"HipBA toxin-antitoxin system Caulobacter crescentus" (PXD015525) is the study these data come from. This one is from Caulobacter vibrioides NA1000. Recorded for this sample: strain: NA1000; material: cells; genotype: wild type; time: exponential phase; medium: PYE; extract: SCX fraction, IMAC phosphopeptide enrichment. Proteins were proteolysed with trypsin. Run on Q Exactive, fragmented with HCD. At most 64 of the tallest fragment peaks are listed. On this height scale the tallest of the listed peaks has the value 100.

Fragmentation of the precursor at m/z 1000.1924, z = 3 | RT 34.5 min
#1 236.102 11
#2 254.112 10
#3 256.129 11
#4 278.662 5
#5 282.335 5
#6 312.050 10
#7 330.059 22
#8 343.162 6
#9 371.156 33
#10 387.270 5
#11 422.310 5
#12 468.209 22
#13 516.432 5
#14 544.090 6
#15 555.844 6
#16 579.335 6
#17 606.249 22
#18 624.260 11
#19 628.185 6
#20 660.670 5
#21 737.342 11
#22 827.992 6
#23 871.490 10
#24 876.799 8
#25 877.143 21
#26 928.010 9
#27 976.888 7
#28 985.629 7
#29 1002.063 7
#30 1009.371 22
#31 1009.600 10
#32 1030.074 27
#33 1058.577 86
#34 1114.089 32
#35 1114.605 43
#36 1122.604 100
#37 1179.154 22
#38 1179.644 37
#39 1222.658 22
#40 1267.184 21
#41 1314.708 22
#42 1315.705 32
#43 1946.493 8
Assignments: {"387.270": "y3 +VLR", "579.335": "y10++", "1030.074": "y19++", "1058.577": "y20++ +G", "1122.604": "y21++ +Q", "1179.154": "y22++ +I", "1222.658": "y23++ +S", "1314.708": "y25++ +PS", "256.129": "b2 +(+27.99)-LN", "371.156": "b3 +D", "468.209": "b4 +P", "1114.089": "y21-NH3++", "624.260": "b6-H2O", "737.342": "b7-H2O", "343.162": "a3"}
ID: (+27.99)-LNDPSSIQGGFNSGNLLVGDISRIEVLR
Est. probability: 0.40